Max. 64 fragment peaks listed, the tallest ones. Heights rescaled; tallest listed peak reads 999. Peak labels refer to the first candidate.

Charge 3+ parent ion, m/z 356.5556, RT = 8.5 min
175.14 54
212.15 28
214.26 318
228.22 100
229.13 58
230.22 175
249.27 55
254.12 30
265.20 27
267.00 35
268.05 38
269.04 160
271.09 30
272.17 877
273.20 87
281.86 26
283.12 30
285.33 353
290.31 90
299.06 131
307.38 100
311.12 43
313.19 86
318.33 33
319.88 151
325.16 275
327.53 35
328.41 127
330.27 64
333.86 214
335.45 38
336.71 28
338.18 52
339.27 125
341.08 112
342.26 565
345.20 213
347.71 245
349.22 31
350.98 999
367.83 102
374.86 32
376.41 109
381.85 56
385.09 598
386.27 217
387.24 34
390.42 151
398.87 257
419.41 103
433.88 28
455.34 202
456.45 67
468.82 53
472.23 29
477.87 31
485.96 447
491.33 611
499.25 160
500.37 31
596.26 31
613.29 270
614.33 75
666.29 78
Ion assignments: y1+ 175.14, y4+ 472.23, y5++ 285.33, b2+ 499.25, b3+ 596.26, b4++ 347.71, prec-H2O+++ 350.98, b2+ iso1 500.37
Possible peptides:
* [+229.1629]-IRPPAER (0.50)
* [+229.1629]-RLPAPER (0.10)
Another sequence also explains some of the peaks.
Measured neutral mass: 1066.645 Da

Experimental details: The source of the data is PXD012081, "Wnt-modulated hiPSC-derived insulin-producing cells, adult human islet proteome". The sample was obtained from Homo sapiens. Sample details: run type: fraction series; material: hiPSC-derived pancreatic endocrine cells and adult pancreatic islets (mixed in TMT pool); extract: basic pH reversed-phase peptide fraction. The peptides come from proteins digested with trypsin. Data were collected with CID fragmentation on Orbitrap Fusion. Fragment tolerance: 0.5 m/z.